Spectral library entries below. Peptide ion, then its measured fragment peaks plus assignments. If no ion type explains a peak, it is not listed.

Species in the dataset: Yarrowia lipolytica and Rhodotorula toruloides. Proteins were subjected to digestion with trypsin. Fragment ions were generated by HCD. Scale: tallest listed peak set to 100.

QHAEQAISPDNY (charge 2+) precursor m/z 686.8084
136.0745	45	imm. Y
182.0804	14	y1
185.0907	12	internal SP
213.0863	19	internal PD
249.0979	17	b2-NH3
279.0975	17	y2-NH3
296.1235	26	y2
300.1184	10	internal SPD
320.1349	12	b3-NH3
327.1285	41	internal PDN
414.1589	19	internal SPDN
449.1740	16	b4-NH3
466.2035	10	b4
491.1750	20	y4-NH3
508.2021	99	y4
577.2327	37	b5-NH3
578.2124	23	y5-NH3
594.2603	16	b5
595.2348	89	y5
647.2885	24	b6-H2O
648.2744	57	b6-NH3
665.2966	59	b6
760.3685	26	b7-H2O
761.3552	28	b7-NH3
778.3829	100	b7
847.4045	48	b8-H2O
848.3837	21	b8-NH3
865.4118	67	b8
1060.4680	11	b10-NH3
ID confidence: firm, 99%

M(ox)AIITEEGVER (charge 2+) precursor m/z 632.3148
175.1177	11	y1
191.0840	18	a2
219.0787	30	b2
268.1656	6	b3-CH4SO
304.1677	14	a3
332.1631	63	b3
445.2467	4	b4
589.2892	7	y5
600.3174	12	parent-CH4SO(2+)
718.3363	9	y6
819.3835	64	y7
932.4670	100	y8
1045.5480	35	y9
1116.5839	7	y10
ID confidence: firm, 99%

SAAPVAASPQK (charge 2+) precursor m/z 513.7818
129.1015	14	y1-H2O
131.0807	15	a2
147.1118	12	y1
159.0761	26	b2
169.1327	13	internal PV-CO
185.0912	7	internal SP
197.1276	7	internal PV
230.1138	10	b3
372.2257	10	y3
399.2305	100	y8(2+)
434.7480	15	y9(2+)
505.2714	9	parent-NH3(2+)
530.2969	9	y5
601.3333	36	y6
700.4021	17	y7
797.4565	61	y8
868.4968	11	y9
ID confidence: firm, 99%

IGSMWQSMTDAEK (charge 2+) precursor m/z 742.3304
129.1017	8	y1-H2O
147.1118	20	y1
159.0909	22	imm. W
171.1125	14	b2
240.1335	15	b3-H2O
258.1439	37	b3
347.1924	12	y3
389.1856	9	b4
548.2454	8	y9(2+)
563.2672	19	y5
648.2715	9	y11-H2O(2+)
694.3058	15	y6
733.3263	38	parent-H2O(2+)
781.3387	75	y7
891.3813	11	y8-H2O
892.3677	26	y8-NH3
909.3969	60	y8
1095.4766	100	y9
1226.5111	16	y10
1313.5417	19	y11
1370.5690	38	y12
ID confidence: firm, 99%